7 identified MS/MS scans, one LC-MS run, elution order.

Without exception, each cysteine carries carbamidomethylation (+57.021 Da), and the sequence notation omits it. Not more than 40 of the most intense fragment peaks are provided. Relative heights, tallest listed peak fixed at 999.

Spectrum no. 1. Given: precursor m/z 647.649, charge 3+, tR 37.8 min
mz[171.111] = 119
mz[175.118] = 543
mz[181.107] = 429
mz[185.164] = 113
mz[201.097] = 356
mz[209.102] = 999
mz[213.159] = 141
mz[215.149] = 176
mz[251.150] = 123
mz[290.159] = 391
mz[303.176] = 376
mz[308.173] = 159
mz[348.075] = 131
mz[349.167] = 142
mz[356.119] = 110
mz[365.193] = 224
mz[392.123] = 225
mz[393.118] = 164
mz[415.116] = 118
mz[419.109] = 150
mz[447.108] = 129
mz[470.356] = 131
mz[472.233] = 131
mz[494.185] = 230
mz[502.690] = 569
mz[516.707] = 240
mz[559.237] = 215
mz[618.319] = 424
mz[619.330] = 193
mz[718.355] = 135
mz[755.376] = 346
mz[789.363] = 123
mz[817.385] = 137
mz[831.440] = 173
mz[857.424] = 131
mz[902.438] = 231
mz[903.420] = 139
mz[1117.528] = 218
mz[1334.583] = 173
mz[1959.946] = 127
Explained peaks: 209.102 b2, 175.118 y1, 181.107 a2, 618.319 y5, 290.159 b3-H2O, 303.176 y2, 755.376 y6, 902.438 y7, 1117.528 y9, 1334.583 y11, 308.173 b3, 213.159 internal VI, 817.385 y14(2+), 171.111 internal AV, 185.164 internal VI-CO
Possible sequences: {"HAVISVGCSQFHSVEQR": "99%"}
Calculated mass: 1939.9323 Da; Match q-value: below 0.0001; Neutral mass: 1939.925 Da

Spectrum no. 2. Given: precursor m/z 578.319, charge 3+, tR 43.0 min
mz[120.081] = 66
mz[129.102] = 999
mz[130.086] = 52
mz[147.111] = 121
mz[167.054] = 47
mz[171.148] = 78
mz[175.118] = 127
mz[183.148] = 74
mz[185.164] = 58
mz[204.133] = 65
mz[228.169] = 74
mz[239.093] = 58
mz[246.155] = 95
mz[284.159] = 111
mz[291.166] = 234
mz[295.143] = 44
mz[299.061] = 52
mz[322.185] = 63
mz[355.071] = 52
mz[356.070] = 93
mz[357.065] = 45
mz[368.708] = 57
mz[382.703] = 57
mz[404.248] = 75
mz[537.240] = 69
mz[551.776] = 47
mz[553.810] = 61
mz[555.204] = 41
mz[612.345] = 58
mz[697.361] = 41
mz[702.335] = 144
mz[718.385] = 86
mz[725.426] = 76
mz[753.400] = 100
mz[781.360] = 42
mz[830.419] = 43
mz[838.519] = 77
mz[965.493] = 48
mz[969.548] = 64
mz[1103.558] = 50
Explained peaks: 129.102 y1-H2O, 291.166 y3, 147.111 y1, 753.400 y14(2+), 838.519 y8, 725.426 y7, 404.248 y4, 228.169 b2, 204.133 y2, 969.548 y9, 322.185 internal LAH, 553.810 y10(2+), 612.345 y6, 382.703 b7(2+), 130.086 y1-NH3
Possible sequences: {"VKLDNGHMILAHISGK": "99%"}
Calculated mass: 1731.9454 Da; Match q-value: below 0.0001; Neutral mass: 1731.935 Da

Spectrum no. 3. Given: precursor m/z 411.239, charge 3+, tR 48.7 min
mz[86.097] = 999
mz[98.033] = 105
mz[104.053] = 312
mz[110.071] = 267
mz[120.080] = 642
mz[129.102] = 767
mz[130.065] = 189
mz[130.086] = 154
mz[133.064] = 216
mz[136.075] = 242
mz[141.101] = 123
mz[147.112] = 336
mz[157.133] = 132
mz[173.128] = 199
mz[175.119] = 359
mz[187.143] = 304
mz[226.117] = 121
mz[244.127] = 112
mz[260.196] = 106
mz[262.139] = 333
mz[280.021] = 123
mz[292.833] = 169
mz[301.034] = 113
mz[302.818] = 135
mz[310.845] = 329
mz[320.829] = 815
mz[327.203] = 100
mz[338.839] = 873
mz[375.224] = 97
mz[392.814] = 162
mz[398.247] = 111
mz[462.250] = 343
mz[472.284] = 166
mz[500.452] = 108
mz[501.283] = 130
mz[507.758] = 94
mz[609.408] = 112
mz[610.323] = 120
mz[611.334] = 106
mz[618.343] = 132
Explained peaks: 86.097 imm. L/I, 129.102 y1-H2O, 462.250 y4, 147.112 y1, 262.139 y2, 104.053 imm. M, 130.086 y1-NH3, 618.343 y6, 244.127 y2-H2O, 375.224 y3
Possible sequences: {"LKLAGMGVSIDK": "90%"}
Calculated mass: 1230.7006 Da; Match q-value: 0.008; Neutral mass: 1230.695 Da

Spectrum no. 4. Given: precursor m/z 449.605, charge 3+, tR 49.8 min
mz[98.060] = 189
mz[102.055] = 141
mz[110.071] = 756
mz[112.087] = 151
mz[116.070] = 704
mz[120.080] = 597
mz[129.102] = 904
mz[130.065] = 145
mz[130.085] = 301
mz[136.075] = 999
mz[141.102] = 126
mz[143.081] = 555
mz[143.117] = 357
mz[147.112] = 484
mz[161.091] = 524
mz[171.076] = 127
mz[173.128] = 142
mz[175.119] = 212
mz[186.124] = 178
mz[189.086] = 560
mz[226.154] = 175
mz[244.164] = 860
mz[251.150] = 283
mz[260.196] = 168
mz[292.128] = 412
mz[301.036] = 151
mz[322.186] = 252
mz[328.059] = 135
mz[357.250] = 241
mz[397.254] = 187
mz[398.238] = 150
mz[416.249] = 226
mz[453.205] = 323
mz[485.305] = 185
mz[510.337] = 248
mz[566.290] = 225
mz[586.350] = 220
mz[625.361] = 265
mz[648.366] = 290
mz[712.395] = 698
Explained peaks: 136.075 imm. Y, 129.102 y1-H2O, 244.164 y2, 147.112 y1, 130.085 y1-NH3, 648.366 y5, 357.250 y3, 416.249 b4, 586.350 b6, 485.305 y4, 226.154 y2-H2O, 398.238 b4-H2O
Possible sequences: {"KTVSIGIYQLPK": "99%"}
Calculated mass: 1345.7969 Da; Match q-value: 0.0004; Neutral mass: 1345.793 Da

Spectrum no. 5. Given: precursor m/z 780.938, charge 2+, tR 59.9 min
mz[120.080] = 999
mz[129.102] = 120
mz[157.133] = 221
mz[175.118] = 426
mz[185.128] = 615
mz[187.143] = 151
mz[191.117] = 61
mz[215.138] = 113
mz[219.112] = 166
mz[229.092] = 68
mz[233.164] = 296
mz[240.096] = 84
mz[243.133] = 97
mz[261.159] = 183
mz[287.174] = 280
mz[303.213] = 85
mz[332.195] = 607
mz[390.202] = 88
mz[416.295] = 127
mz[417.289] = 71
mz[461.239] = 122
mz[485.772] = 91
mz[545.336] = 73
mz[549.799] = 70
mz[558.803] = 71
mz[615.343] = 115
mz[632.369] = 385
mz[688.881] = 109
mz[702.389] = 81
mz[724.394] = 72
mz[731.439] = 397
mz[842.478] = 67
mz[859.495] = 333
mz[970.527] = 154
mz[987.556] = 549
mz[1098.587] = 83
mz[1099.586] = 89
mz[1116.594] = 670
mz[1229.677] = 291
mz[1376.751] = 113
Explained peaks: 120.080 imm. F, 1116.594 y9, 185.128 b2, 332.195 b3, 987.556 y8, 175.118 y1, 731.439 y6, 632.369 y5, 859.495 y7, 233.164 internal FL-CO, 1229.677 y10, 157.133 a2, 261.159 internal FL, 219.112 internal AF, 970.527 y8-NH3, 416.295 y3, 461.239 internal AFLE, 615.343 y10(2+), 1376.751 y11, 215.138 internal LE-CO, 688.881 y11(2+), 243.133 internal LE, 485.772 y8-NH3(2+), 1099.586 y9-H2O+i, 390.202 internal FLE, 303.213 y2, 1098.587 y9-H2O, 545.336 y4, 724.394 y12(2+), 558.803 y9(2+), 549.799 y9-H2O(2+), 842.478 y7-NH3, 191.117 internal AF-CO
Possible sequences: {"IAFLEQQVSELKR": "99%"}
Calculated mass: 1559.8671 Da; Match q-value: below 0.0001; Neutral mass: 1559.861 Da

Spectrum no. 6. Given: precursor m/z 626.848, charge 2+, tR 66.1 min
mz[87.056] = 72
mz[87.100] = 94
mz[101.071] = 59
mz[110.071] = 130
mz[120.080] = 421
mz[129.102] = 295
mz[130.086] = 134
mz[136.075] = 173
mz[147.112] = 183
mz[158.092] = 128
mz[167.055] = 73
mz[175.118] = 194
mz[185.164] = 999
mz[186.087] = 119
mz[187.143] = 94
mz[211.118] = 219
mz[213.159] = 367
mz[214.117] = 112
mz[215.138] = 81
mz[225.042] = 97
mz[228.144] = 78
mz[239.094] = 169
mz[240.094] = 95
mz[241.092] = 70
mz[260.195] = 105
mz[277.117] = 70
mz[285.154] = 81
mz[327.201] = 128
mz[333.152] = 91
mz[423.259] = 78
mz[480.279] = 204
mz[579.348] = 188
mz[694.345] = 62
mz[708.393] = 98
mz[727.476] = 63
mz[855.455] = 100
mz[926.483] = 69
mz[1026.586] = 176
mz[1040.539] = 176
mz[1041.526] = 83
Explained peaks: 185.164 a2, 120.080 imm. F, 213.159 b2, 129.102 y1-H2O, 480.279 y4, 579.348 y5, 147.112 y1, 1040.539 y9, 136.075 imm. Y, 130.086 y1-NH3, 327.201 b3, 158.092 internal NA-CO, 186.087 internal NA, 214.117 internal VN, 260.195 y2, 855.455 y7, 708.393 y6, 333.152 internal NAF, 285.154 internal VNA, 423.259 y3, 87.056 imm. N, 277.117 internal FE, 926.483 y8
Possible sequences: {"IVNAFEVGYLK": "99%"}
Calculated mass: 1251.6863 Da; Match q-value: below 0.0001; Neutral mass: 1251.681 Da

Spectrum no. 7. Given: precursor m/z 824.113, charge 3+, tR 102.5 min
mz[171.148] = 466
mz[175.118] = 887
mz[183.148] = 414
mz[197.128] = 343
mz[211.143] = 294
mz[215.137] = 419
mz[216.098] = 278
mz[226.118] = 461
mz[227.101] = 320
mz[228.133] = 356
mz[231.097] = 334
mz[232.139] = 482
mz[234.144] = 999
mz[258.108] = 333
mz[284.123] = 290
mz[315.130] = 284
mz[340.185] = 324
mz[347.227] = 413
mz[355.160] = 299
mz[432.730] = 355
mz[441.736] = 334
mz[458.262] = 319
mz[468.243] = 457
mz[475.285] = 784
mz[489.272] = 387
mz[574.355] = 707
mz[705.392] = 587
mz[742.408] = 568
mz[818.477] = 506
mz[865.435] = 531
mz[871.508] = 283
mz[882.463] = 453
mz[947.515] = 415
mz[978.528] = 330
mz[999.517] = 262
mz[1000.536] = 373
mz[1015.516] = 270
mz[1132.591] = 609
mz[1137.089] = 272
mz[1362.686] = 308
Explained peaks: 234.144 y2, 475.285 y4, 574.355 y5, 1132.591 y10, 705.392 y6, 865.435 b8-NH3, 818.477 y7, 468.243 internal PIEQ, 882.463 b8, 215.137 internal LT, 947.515 y8, 183.148 internal PI-CO, 347.227 y3, 489.272 b9-H2O(2+), 228.133 internal VQ, 432.730 b8-H2O(2+), 197.128 internal LT-H2O, 441.736 b8(2+), 231.097 internal TE, 258.108 internal EQ, 978.528 b9-NH3, 340.185 internal PIE, 458.262 y4-NH3, 1362.686 y12, 211.143 internal PI, 315.130 internal EGQ, 216.098 b2
Possible sequences: {"QSAKPIEQLLTEGQELMVQISK": "90%"}
Calculated mass: 2469.3149 Da; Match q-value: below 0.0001; Neutral mass: 2469.317 Da

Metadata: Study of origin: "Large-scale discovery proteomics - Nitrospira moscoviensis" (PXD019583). Taxonomy: Nitrospira moscoviensis. Recorded for this sample: run type: fraction series; strain: M-1; genome: NZ_CP011801.1; material: cells; medium: NOB mineral salts medium with nitrite; setting: membrane bioreactor, steady state; extract: soluble protein fraction, high pH reversed-phase fractionated; fraction: high pH fraction 6. Digested with trypsin. Acquisition was done on Q Exactive.